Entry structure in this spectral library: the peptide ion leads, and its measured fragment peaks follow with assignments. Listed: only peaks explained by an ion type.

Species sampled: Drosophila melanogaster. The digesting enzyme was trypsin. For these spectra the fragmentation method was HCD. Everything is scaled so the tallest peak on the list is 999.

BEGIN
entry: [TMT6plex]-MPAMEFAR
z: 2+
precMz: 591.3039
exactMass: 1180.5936
{112.087, 62} [immonium R-NH3]|{120.081, 342} [immonium F]|{158.093, 130} [y1-NH3]|{175.119, 413} [y1]|{229.130, 79} [y2-NH3]|
{230.171, 999} [intact tag]|{246.157, 40} [y2]|{300.138, 69} [PAM internal]|{333.216, 190} [a1]|{361.211, 183} [b1]|
{376.199, 46} [y3-NH3]|{393.225, 91} [y3]|{429.181, 90} [PAME internal]|{529.302, 92} [b3]|{576.249, 26} [PAMEF internal]|
{660.342, 32} [b4]|{789.387, 37} [b5]|{821.399, 134} [y7]
END
Confidence: 0.99

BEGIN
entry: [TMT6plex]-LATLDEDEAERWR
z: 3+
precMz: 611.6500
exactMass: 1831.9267
{112.087, 353} [immonium R-NH3]|{155.082, 201} [AT-H2O internal]|{158.093, 167} [y1-NH3]|{159.092, 201} [immonium W]|{173.092, 223} [AT internal]|
{175.119, 955} [y1]|{201.087, 104} [EA internal]|{217.082, 236} [DE-CO internal]|{227.067, 104} [DE-H2O internal]|{229.119, 102} [LD internal]|
{230.170, 978} [intact tag]|{245.077, 353} [DE internal]|{259.154, 414} [y3++]|{315.260, 340} [a1]|{343.255, 526} [b1]|
{344.173, 208} [y2-NH3]|{359.194, 586} [y5++]|{360.105, 112} [DED internal]|{361.199, 446} [y2]|{414.292, 728} [b2]|
{414.710, 226} [y6-H2O++]|{423.715, 942} [y6++]|{481.228, 230} [y7++]|{487.345, 138} [a3]|{497.329, 206} [b3-H2O]|
{500.274, 328} [y3-NH3]|{515.341, 898} [b3]|{517.301, 146} [y3]|{536.745, 203} [y8-H2O++]|{545.751, 762} [y8++]|
{628.425, 260} [b4]|{629.316, 487} [y4-NH3]|{700.354, 523} [y5-NH3]|{710.332, 160} [y11++]|{717.381, 115} [y5]|
{743.452, 999} [b5]|{745.845, 249} [y12++]|{829.397, 485} [y6-NH3]|{872.496, 122} [b6]|{944.425, 329} [y7-NH3]|
{987.522, 372} [b7]|{1073.466, 134} [y8-NH3]|{1188.494, 304} [y9-NH3]|{1301.582, 105} [y10-NH3]
END
Confidence: 0.99

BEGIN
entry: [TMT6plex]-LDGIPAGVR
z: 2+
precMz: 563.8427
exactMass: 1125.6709
{112.087, 123} [immonium R-NH3]|{141.103, 73} [PA-CO internal]|{157.097, 54} [GV internal]|{158.093, 280} [y1-NH3]|{169.097, 144} [PA internal]|
{175.119, 897} [y1]|{226.119, 289} [PAG internal]|{230.170, 726} [intact tag]|{257.161, 58} [y2-NH3]|{314.183, 115} [y3-NH3]|
{315.260, 111} [a1]|{325.188, 168} [PAGV internal]|{343.254, 127} [b1]|{385.220, 59} [y4-NH3]|{458.282, 339} [b2]|
{482.273, 408} [y5-NH3]|{499.300, 275} [y5]|{515.304, 506} [b3]|{600.393, 440} [a4]|{628.388, 703} [b4]|
{669.405, 999} [y7]|{784.433, 227} [y8]|{796.480, 84} [b6]|{853.501, 201} [b7]
END
Confidence: 0.99

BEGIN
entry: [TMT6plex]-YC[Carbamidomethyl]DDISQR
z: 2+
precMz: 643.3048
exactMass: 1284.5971
{112.087, 82} [immonium R-NH3]|{133.043, 37} [immonium C(cam)]|{136.076, 99} [immonium Y]|{158.093, 108} [y1-NH3]|{175.119, 528} [y1]|
{198.087, 37} [SQ-H2O internal]|{201.123, 38} [IS internal]|{216.098, 124} [SQ internal]|{230.170, 493} [intact tag]|{276.065, 47} [C[Carbamidomethyl]D internal]|
{286.152, 91} [y2-NH3]|{303.178, 53} [y2]|{365.239, 94} [a1]|{373.183, 91} [y3-NH3]|{390.210, 80} [y3]|
{391.092, 164} [C[Carbamidomethyl]DD internal]|{393.234, 119} [b1]|{503.294, 495} [y4]|{553.265, 67} [b2]|{618.321, 301} [y5]|
{634.301, 36} [precursor-H2O++]|{668.292, 260} [b3]|{733.349, 55} [y6]|{783.319, 999} [b4]|{868.408, 51} [a5]|
{893.379, 131} [y7]|{896.403, 127} [b5]|{965.425, 74} [b6-H2O]|{983.435, 77} [b6]
END
Confidence: 0.99